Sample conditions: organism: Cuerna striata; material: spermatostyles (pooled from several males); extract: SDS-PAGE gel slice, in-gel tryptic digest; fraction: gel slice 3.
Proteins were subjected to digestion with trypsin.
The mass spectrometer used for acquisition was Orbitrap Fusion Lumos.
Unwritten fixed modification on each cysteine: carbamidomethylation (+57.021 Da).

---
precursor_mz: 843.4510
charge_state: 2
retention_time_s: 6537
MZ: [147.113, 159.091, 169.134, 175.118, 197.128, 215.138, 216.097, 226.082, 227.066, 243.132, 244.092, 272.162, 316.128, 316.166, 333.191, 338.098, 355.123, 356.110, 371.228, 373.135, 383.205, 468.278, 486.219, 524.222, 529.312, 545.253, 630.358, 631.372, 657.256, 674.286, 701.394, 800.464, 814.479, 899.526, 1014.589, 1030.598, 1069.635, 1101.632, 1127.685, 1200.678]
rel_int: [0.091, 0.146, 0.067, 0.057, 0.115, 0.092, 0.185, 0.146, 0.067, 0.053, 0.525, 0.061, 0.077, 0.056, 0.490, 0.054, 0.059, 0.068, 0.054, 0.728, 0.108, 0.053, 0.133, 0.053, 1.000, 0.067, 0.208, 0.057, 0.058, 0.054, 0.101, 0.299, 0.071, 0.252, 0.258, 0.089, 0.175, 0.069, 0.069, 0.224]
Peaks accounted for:
- 147.113: y1 +K
- 333.191: y2 +W
- 529.312: y4 +PV
- 630.358: y5 +T
- 800.464: y7 +GL
- 899.526: y8 +V
- 1069.635: y10 +GI
- 1200.678: y11 +M
- 244.092: b2 +NE
- 373.135: b3 +E
- 486.219: b4 +L
- 674.286: b6 +MG
- 316.166: y2-NH3
- 226.082: b2-H2O
- 227.066: b2-NH3
- 355.123: b3-H2O
- 356.110: b3-NH3
- 657.256: b6-NH3
- 216.097: a2
- 169.134: internal-PV-CO
- 197.128: internal-PV
- 215.138: internal-LT
- 243.132: internal-EL
- 272.162: internal-GLT
- 371.228: internal-VGLT
- 383.205: internal-PVW
- 159.091: imm(W)
Potential peptides:
#1 NEELMGIVGLTPVWK | confident, 99%
Modifications: none
Chemical formula: C77H124N18O22S
Theoretical neutral mass: 1684.8858 Da
Precursor error: +1.0 ppm
Protein: Glutamate dehydrogenase (g.30546, A0A1B6F7Z4)
Order not shown by the fragments: N1-E2, G9-L10, P12-V13